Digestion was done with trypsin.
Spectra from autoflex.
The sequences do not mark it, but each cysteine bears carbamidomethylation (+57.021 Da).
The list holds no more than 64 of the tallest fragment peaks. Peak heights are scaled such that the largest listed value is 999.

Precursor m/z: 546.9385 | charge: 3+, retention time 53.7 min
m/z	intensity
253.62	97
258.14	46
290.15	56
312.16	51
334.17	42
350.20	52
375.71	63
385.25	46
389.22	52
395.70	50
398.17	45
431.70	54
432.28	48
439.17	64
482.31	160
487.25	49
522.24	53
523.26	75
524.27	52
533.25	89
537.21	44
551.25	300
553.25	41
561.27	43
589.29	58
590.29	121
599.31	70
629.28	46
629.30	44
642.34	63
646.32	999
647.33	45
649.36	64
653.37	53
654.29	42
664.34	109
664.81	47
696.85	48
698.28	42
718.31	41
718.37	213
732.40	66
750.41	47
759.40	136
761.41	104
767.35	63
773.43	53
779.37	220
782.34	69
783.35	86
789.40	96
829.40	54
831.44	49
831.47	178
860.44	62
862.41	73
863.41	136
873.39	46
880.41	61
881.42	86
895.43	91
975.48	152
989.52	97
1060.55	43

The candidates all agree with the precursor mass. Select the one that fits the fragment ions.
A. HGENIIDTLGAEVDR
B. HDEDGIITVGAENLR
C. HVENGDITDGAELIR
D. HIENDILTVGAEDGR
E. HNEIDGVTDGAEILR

Answer A: HGENIIDTLGAEVDR.

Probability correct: 99%
Interpreted peaks:
290.15	y2
389.22	y3
431.70	b8-H2O²⁺
523.26	a5
533.25	b5-H2O
551.25	b5
589.29	y5
646.32	y6
664.34	b6
759.40	y7
779.37	b7
860.44	y8
862.41	b8-H2O
880.41	b8
975.48	y9
Probable co-eluting peptide: VLEVHATVFCPPLR/3 at m/z 546.63, with y4 482.31, y5 642.34, b7 750.41, y6 789.40, y8 989.52, y9 1060.55